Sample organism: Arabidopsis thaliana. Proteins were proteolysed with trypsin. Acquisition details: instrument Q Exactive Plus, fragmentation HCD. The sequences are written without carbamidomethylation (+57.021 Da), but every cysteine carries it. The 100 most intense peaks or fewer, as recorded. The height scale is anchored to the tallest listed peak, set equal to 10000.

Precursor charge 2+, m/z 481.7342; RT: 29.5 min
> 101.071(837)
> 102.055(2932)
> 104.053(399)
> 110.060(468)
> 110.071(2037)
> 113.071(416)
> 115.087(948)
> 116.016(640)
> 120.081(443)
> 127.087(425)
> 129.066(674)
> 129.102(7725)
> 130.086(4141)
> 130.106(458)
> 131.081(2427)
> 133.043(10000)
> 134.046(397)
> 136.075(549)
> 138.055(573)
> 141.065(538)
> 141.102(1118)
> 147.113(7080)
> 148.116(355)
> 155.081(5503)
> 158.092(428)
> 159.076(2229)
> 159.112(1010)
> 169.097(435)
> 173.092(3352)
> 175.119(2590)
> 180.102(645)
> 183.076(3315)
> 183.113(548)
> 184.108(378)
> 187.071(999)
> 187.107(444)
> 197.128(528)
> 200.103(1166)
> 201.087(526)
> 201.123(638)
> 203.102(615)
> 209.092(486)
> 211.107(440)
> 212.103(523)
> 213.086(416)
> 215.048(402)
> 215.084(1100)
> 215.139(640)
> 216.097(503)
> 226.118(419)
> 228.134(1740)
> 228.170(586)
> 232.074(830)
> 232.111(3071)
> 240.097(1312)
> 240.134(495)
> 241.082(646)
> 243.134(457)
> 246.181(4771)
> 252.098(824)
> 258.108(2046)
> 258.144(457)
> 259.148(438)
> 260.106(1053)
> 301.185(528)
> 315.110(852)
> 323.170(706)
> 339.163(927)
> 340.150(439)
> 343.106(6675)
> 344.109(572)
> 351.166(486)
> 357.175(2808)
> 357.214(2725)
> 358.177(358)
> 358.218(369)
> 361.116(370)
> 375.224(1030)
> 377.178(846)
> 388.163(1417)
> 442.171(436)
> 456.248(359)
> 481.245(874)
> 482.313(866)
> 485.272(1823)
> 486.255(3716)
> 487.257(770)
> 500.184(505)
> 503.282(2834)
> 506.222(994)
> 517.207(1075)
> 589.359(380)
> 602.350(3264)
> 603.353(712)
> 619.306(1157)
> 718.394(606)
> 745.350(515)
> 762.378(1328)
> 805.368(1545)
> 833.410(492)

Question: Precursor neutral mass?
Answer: 961.454 Da, the result of (m/z minus 1.00728) times 2.

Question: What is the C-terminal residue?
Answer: Lysine, i.e. K.

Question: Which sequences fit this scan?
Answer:
#1 EACVQEVK: 99%

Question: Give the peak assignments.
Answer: 101.071 imm Q, 102.055 a1, 129.102 y1-H2O, 130.086 y1-NH3, 130.106 y1-H2O isotope, 133.043 imm C(cam), 134.046 imm C(cam) isotope, 147.113 y1, 148.116 y1 isotope, 173.092 a2, 183.076 b2-H2O, 201.087 b2, 228.170 y2-H2O, 246.181 y2, 339.163 int VQE-H2O, 343.106 b3-H2O, 344.109 b3-H2O isotope, 357.175 int VQE, 357.214 y3-H2O, 358.177 int VQE isotope, 358.218 y3-H2O isotope, 361.116 b3, 375.224 y3, 388.163 int CVQ, 442.171 b4-H2O, 456.248 int VQEV, 485.272 y4-H2O, 486.255 y4-NH3, 487.257 y4-NH3 isotope, 503.282 y4, 517.207 int CVQE, 602.350 y5, 603.353 y5 isotope, 745.350 y6-NH3, 762.378 y6, 833.410 y7

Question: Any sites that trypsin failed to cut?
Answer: Missed cleavages: none.